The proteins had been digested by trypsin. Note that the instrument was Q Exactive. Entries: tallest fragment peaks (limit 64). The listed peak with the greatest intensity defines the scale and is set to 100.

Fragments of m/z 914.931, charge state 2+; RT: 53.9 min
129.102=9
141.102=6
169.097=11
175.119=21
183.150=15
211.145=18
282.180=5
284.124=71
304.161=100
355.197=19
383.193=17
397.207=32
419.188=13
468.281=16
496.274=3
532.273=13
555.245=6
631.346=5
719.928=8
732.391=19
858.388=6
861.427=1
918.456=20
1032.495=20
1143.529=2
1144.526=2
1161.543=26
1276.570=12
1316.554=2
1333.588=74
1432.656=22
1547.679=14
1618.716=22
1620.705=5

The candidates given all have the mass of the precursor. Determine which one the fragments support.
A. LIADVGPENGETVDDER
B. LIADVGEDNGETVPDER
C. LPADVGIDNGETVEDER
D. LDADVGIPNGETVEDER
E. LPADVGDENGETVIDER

The answer is E.

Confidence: 0.99
Matched peaks: PA-28 internal (141.102); PA internal (169.097); y1 (175.119); a2 (183.150); b2 (211.145); b3 (282.180); PAD internal (284.124); y2 (304.161); PADV internal (383.193); b4 (397.207); y3 (419.188); a5 (468.281); b5 (496.274); y4 (532.273); PADVGD internal (555.245); y5 (631.346); y6 (732.391); y16(2+) (858.388); y7 (861.427); y8 (918.456); y9 (1032.495); y10-18 (1143.529); y10-18+i (1144.526); y10 (1161.543); y11 (1276.570); y12-17 (1316.554); y12 (1333.588); y13 (1432.656); y14 (1547.679); y15 (1618.716)